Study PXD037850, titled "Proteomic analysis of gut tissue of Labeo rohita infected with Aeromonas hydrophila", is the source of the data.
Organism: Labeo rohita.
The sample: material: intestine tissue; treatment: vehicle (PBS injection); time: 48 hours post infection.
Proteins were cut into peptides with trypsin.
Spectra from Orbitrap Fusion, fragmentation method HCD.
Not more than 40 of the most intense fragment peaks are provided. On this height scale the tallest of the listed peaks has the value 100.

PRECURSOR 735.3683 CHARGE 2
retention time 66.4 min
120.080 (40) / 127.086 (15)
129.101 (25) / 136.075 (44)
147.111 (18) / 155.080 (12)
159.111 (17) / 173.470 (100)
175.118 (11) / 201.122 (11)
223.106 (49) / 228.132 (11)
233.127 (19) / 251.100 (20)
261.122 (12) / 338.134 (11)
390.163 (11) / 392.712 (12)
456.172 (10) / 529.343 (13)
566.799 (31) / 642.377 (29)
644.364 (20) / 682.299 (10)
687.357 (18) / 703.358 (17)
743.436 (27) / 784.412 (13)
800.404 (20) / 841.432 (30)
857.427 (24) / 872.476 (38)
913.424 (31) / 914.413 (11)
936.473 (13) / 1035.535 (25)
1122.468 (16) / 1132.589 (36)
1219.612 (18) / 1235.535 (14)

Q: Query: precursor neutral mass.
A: Multiplying (m/z − 1.00728) by 2 gives a neutral mass of 1468.722 Da.

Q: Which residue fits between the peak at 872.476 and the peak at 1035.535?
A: A difference of 163.059 is observed; it matches tyrosine (Y), residue mass 163.063.

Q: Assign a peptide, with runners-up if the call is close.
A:
  SYSPYEVDIIQR 99%

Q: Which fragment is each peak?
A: 136.075 (Imm-Y); 175.118 (y1+); 223.106 (a2+); 251.100 (b2+); 338.134 (b3+); 390.163 (int(PYE)); 529.343 (y4+); 566.799 (y9++); 644.364 (y5+); 743.436 (y6+); 872.476 (y7+); 1035.535 (y8+); 1132.589 (y9+); 1219.612 (y10+)

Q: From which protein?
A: Metalloendopeptidase (H4Q32_001438, A0ABQ8MI51), residues 369 to 380; it is shared, with other genes numbering 2.